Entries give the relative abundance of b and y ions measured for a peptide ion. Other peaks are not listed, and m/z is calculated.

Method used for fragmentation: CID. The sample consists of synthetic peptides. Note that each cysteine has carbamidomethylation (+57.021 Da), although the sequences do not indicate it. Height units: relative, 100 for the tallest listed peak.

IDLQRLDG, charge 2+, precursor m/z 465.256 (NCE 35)
427.740 | 100 b7(2+),
701.394 | 84 y6,
229.118 | 46 b2,
588.310 | 38 y5,
351.201 | 27 y6(2+),
816.421 | 27 y7,
739.446 | 24 b6,
626.362 | 22 b5,
460.251 | 19 y4,
191.066 | 16 y2,
342.202 | 11 b3,
304.150 | 5 y3,
313.685 | 5 b5(2+),
408.714 | 3 y7(2+)

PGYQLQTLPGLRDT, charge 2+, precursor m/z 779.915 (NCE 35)
658.352 | 100 y6,
872.484 | 17 y8,
687.346 | 16 b6,
1000.542 | 15 y9,
901.478 | 14 b8,
446.203 | 12 b4,
559.287 | 11 b5,
391.194 | 7 y3,
561.299 | 7 y5,
1113.626 | 7 y10,
731.388 | 6 y13(2+),
662.872 | 4 b12(2+),
318.145 | 3 b3,
702.878 | 3 y12(2+),
720.386 | 3 b13(2+),
504.278 | 2 y4,
557.317 | 2 y10(2+),
621.346 | 2 y11(2+),
998.531 | 2 b9,
1168.636 | 2 b11,
1241.685 | 2 y11,
500.775 | 1 y9(2+),
788.394 | 1 b7,
1055.552 | 1 b10,
1404.748 | 1 y12

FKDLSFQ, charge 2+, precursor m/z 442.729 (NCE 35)
738.382 | 100 b6,
504.282 | 70 b4,
381.177 | 51 y3,
294.145 | 43 y2,
147.076 | 41 y1,
609.288 | 41 y5,
591.314 | 37 b5,
276.171 | 33 b2,
737.383 | 12 y6,
391.198 | 4 b3,
369.695 | 3 b6(2+),
494.261 | 3 y4

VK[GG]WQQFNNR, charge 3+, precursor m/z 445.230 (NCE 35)
550.273 | 100 y4,
392.709 | 86 b5(2+),
403.205 | 82 y3,
466.243 | 43 b6(2+),
496.738 | 34 y7(2+),
328.679 | 31 b4(2+),
678.332 | 25 y5,
342.214 | 21 b2,
339.670 | 17 y5(2+),
403.699 | 17 y6(2+),
275.640 | 16 y4(2+),
656.351 | 15 b4,
528.293 | 13 b3,
784.410 | 10 b5,
289.162 | 8 y2,
617.807 | 8 y8(2+),
523.264 | 4 b7(2+),
175.119 | 2 y1,
264.650 | 2 b3(2+),
580.286 | 1 b8(2+)

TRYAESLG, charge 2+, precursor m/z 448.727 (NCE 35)
411.211 | 100 b7(2+),
708.331 | 13 b6,
621.299 | 11 b5,
189.123 | 4 y2,
276.155 | 4 y3,
639.298 | 4 y6,
258.156 | 3 b2,
405.198 | 3 y4,
492.257 | 3 b4,
354.669 | 2 b6(2+),
421.219 | 2 b3

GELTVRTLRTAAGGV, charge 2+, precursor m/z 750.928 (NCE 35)
657.896 | 100 y13(2+),
692.389 | 12 b14(2+),
845.484 | 12 y9,
513.806 | 5 b9(2+),
635.367 | 5 b12(2+),
631.352 | 4 y7,
656.373 | 4 b6,
599.849 | 3 b11(2+),
663.878 | 3 b13(2+),
564.330 | 2 b10(2+),
601.354 | 2 y12(2+),
744.436 | 2 y8,
870.504 | 2 b8,
401.203 | 1 b4,
501.296 | 1 y10(2+),
550.830 | 1 y11(2+)